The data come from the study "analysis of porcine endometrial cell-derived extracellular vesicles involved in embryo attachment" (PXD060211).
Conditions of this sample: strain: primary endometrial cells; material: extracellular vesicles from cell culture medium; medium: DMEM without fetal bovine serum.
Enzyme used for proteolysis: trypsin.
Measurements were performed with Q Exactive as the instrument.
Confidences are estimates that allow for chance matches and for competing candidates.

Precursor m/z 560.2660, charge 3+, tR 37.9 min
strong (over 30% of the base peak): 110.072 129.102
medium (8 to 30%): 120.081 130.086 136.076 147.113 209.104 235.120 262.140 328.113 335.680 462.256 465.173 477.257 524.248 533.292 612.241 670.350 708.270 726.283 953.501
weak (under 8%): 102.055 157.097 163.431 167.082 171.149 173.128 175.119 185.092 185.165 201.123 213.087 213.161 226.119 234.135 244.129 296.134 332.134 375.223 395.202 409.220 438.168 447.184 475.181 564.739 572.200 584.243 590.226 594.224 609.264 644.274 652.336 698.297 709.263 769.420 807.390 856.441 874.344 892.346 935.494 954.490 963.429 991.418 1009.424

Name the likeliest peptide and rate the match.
{"HPDDFNPSVHASLDK": "very strong"}

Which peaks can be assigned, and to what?
147.113 -> y1 | 262.140 -> y2 | 375.223 -> y3 | 462.256 -> y4 | 533.292 -> y5 | 670.350 -> y6 | 335.680 -> y6++ | 769.420 -> y7 | 953.501 -> y9 | 477.257 -> y9++ | 235.120 -> b2 | 465.173 -> b4 | 612.241 -> b5 | 726.283 -> b6 | 609.264 -> b11++ | 129.102 -> y1-H2O | 130.086 -> y1-NH3 | 244.129 -> y2-H2O | 652.336 -> y6-H2O | 935.494 -> y9-H2O | 332.134 -> b3-H2O | 594.224 -> b5-H2O | 708.270 -> b6-H2O | 709.263 -> b6-NH3 | 991.418 -> b9-H2O | 644.274 -> b12-NH3++ | 584.243 -> a5 | 157.097 -> int(PS-CO) | 167.082 -> int(PS-H2O) | 173.128 -> int(SL-CO) | 185.092 -> int(PS) | 201.123 -> int(SL) | 209.104 -> int(HA) | 213.087 -> int(PD) | 296.134 -> int(HAS) | 328.113 -> int(PDD) | 395.202 -> int(SVHA) | 409.220 -> int(HASL) | 475.181 -> int(PDDF) | 110.072 -> immonium H | 120.081 -> immonium F

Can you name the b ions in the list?
b2, b4, b5, b6 and b11.

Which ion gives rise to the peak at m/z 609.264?
m/z 609.264 corresponds to b11++, i.e. the first 11 residues (HPDDFNPSVHA), charge 2+.

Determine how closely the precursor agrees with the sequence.
The theoretical value, m/z 560.2655, yields a relative error of +0.9 ppm.

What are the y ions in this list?
y1, y2, y3, y4, y5, y6, y7 and y9.